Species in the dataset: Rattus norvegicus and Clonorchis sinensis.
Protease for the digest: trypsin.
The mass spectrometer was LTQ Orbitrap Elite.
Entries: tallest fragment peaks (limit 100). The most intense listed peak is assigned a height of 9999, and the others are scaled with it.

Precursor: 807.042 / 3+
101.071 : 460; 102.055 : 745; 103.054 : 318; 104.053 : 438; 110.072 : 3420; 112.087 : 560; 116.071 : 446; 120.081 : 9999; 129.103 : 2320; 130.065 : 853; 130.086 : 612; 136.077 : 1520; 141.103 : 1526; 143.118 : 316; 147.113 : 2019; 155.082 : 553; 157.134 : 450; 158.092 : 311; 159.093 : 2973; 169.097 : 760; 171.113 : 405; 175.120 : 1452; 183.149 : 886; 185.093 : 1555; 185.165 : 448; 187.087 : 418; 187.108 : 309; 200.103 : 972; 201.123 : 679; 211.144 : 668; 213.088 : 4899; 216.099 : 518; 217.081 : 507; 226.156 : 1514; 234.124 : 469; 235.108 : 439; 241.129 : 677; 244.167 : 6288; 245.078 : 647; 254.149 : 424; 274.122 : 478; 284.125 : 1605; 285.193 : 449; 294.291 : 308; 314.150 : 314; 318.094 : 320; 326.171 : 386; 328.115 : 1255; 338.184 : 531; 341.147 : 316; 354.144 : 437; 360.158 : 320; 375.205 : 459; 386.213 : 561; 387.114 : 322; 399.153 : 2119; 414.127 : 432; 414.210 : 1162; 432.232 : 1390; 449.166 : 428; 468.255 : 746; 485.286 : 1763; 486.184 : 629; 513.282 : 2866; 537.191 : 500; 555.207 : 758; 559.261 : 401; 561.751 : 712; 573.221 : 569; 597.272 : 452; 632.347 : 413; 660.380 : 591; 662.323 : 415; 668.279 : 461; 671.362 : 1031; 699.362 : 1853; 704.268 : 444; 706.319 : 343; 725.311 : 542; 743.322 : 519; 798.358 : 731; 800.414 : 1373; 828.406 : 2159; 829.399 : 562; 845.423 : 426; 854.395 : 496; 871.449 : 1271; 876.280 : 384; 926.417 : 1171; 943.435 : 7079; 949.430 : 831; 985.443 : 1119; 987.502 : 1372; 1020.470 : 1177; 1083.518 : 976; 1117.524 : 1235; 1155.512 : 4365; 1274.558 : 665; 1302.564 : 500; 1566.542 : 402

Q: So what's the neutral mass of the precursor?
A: From (m/z − 1.00728) × 3 we get 2418.104 Da.

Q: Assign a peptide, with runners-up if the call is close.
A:
#1 REGAVWEDPDFPADDSSIGMPK	confident, 99%

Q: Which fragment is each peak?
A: 147.11 y(1)+, 244.17 y(2)+, 375.21 y(3)+, 432.23 y(4)+, 632.35 y(6)+, 949.43 y(9)+, 1020.47 y(10)+, 1117.52 y(11)+, 559.26 y(11)++, 414.21 b(4)+, 513.28 b(5)+, 699.36 b(6)+, 828.41 b(7)+, 943.44 b(8)+, 1155.51 b(10)+, 1302.56 b(11)+, 129.10 y(1)-H2O+, 130.09 y(1)-NH3+, 226.16 y(2)-H2O+, 926.42 b(8)-NH3+, 985.44 b(18)-H2O++, 386.21 a(4)+, 485.29 a(5)+, 671.36 a(6)+, 800.41 a(7)+, 141.10 int PA-CO, 143.12 int AV-CO, 169.10 int PA, 171.11 int AV, 185.09 int DP-CO, 201.12 int SI, 213.09 int DP, 217.08 int ED-CO, 245.08 int ED, 284.13 int PAD, 318.09 int DDS, 328.12 int DPD, 360.16 int PDF, 399.15 int PADD, 486.18 int PADDS, 573.22 int PADDSS, 102.06 immonium E, 104.05 immonium M, 112.09 immonium R-NH3, 120.08 immonium F, 159.09 immonium W

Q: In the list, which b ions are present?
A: b4, b5, b6, b7, b8, b10 and b11.

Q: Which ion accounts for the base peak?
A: m/z: 120.081 | Ion: immonium F | Description: the immonium ion of phenylalanine